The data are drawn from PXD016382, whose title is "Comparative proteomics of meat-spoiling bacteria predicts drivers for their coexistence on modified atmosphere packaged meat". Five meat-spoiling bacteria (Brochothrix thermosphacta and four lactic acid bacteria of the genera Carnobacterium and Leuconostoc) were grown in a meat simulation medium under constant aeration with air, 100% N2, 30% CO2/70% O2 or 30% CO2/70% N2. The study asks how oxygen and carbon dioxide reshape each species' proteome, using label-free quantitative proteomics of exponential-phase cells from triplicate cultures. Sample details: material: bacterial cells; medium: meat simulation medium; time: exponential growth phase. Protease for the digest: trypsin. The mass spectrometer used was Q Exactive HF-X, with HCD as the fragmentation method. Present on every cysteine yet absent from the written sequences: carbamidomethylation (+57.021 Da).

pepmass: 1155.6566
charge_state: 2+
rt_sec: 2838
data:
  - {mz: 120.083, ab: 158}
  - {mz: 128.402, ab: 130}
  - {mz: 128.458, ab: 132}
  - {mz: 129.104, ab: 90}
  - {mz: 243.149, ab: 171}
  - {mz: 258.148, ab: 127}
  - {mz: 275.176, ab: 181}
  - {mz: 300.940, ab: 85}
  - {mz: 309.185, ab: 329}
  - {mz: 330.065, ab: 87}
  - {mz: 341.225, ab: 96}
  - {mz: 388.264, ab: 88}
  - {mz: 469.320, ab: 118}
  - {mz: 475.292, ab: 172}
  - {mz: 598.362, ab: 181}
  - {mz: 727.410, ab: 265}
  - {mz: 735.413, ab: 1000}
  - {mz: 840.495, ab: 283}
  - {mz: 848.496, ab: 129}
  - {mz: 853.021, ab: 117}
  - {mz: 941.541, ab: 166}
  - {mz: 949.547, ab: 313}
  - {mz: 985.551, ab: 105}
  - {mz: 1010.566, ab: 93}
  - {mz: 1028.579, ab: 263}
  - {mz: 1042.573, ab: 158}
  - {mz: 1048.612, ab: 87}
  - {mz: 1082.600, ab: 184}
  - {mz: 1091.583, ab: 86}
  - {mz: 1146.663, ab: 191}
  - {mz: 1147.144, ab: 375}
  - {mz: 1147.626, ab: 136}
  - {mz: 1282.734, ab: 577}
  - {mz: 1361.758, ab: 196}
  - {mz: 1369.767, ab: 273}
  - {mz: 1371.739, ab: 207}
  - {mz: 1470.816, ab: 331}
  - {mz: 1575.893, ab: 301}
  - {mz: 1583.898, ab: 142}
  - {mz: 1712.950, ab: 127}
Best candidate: LLNKEEITSPHVTLPYSIQK
P(correct): 99%
Precursor error: +15.4 ppm
Bonds covered: 16 of 19
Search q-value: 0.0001
Source protein: Catabolite control protein A (ccpA, A0A1D2KYW2)
Residues: 308-327
Measured neutral mass: 2309.299 Da
Residues whose order the peaks leave open: P10-H11, P15-Y16
Fragment annotation:
129.104,y1-18
243.149,int(NK)
258.148,y2-17
275.176,y2
341.225,b3
388.264,y3
469.320,b4
475.292,y4
598.362,b5
727.410,b6
735.413,y6
840.495,b7
848.496,y7
941.541,b8
949.547,y8
985.551,y17^2
1010.566,b9-18
1028.579,b9
1042.573,y18^2
1048.612,y9
1082.600,b19^2
1147.144,precursor-17^2
1282.734,y11
1361.758,b12
1369.767,y12
1470.816,y13
1575.893,b14
1583.898,y14
1712.950,y15